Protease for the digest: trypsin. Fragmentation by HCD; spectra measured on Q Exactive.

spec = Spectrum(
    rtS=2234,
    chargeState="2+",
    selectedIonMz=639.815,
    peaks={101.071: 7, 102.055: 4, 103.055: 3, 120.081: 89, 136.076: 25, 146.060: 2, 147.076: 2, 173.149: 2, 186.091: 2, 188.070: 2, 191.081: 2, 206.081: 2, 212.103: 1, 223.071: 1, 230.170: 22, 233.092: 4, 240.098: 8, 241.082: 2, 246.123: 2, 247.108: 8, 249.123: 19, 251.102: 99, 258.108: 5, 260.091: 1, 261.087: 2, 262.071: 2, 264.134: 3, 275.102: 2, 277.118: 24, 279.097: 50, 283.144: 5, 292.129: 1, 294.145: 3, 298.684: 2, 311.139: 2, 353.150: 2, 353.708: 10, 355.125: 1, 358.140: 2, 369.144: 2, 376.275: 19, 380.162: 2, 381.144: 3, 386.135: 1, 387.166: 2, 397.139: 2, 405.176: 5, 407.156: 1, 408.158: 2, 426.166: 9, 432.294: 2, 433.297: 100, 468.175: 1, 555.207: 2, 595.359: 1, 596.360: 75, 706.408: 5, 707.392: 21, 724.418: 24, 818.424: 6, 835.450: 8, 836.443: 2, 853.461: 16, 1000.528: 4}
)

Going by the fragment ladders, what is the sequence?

The uncharged mass of the precursor at m/z 639.815 (2+) is 1277.615 Da.

From a start of water plus a proton (19.018), the y ions read from the C-terminal end:
y1 376.275: +357.257 = K(+229.16)
y2 433.297: +57.022 = G
y3 596.360: +163.063 = Y
y4 724.418: +128.058 = Q
y5 853.461: +129.043 = E
y6 1000.528: +147.067 = F
Mass difference, last y ion to MH+: 278.09 = a gap that fits D + Y, or F + M, or M + M(+15.99) (order open)

We read the b series from the N-terminus, starting from a proton (1.007):
b2 279.097: +278.090 = a gap that fits D + Y, or F + M, or M + M(+15.99) (order open)
b3 426.166: +147.069 = F
b4 555.207: +129.041 = E

Sequence with mass gaps: (278.090 Da)FEQYGK[TMT6plex].

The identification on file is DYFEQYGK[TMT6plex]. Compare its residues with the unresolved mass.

278.090 = DY (calculated 278.090)
Its calculated mass is 1277.613 Da, and the precursor gives 1277.615.

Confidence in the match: 99%
Peaks accounted for: {"imm. Q": 101.071, "imm. E": 102.055, "imm. F": 120.081, "imm. Y": 136.076, "intact tag": 230.170, "int. EQ-H2O": 240.098, "int. FE-CO": 249.123, "a2": 251.102, "int. EQ": 258.108, "b2-H2O": 261.087, "int. QY-CO": 264.134, "int. FE": 277.118, "b2": 279.097, "int. YF-CO": 283.144, "int. QY": 292.129, "int. YF": 311.139, "y1": 376.275, "int. FEQ-H2O": 387.166, "int. FEQ": 405.176, "b3-H2O": 408.158, "b3": 426.166, "y2": 433.297, "b4": 555.207, "y3": 596.360, "y4-H2O": 706.408, "y4-NH3": 707.392, "y4": 724.418, "y5-H2O": 835.450, "y5-NH3": 836.443, "y5": 853.461, "y6": 1000.528}